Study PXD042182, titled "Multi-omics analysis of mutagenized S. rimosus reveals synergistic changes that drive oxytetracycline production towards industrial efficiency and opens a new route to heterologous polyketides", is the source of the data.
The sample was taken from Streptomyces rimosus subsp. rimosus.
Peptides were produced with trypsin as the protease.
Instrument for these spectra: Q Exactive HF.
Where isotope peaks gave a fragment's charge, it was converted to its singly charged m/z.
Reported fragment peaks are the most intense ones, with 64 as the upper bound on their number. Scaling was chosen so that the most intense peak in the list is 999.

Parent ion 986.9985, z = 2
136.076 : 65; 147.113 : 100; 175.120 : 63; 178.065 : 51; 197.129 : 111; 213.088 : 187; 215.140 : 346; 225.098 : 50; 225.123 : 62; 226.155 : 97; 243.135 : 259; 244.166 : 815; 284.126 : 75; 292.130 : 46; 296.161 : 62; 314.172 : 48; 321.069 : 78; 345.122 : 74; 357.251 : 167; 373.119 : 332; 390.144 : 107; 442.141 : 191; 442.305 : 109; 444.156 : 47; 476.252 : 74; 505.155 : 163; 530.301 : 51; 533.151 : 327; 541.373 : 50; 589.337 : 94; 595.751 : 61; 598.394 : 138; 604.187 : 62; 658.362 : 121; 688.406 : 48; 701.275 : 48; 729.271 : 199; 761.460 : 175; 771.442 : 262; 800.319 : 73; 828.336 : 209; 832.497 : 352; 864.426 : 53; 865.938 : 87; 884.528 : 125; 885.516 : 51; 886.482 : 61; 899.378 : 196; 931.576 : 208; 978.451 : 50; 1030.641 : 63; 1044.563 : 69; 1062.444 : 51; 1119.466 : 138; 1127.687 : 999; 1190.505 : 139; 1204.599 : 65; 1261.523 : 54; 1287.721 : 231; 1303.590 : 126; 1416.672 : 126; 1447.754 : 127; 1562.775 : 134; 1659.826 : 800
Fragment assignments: y1+ (147.113), y2+ (244.166), y3+ (357.251), y5+ (541.373), y6+ (598.394), y7+ (761.460), y8+ (832.497), y10+ (1030.641), y11+ (1127.687), y12+ (1287.721), y13+ (1447.754), y14+ (1562.775), y15+ (1659.826), y16++ (865.938), b2+ (243.135), b3+ (314.172), y2-H2O+ (226.155), b2-H2O+ (225.123), b3-H2O+ (296.161), a2+ (215.140), internal PV (197.129), internal PD (213.088), internal APD (284.126), internal AYG (292.130), internal C[Carbamidomethyl]C[Carbamidomethyl] (321.069), internal PDC[Carbamidomethyl] (373.119), internal APDC[Carbamidomethyl] (444.156), internal PVVAY (530.301), internal PDC[Carbamidomethyl]C[Carbamidomethyl] (533.151), internal PDC[Carbamidomethyl]C[Carbamidomethyl]PV (729.271), Y immonium (136.076)
Assignment: EIAPDC[Carbamidomethyl]C[Carbamidomethyl]PVVAYGALLPK
Confidence: 99%
Modified residues: carbamidomethylation on C6 and carbamidomethylation on C7 | Elemental formula: C88H141N21O26S2 | Monoisotopic mass: 1971.9798 Da | Intensity explained: 66% | Cleavages seen: 14 of 17 | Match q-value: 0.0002 | Observed mass: 1971.982 Da | Residues the ladder does not order: E1-I2, A14-L15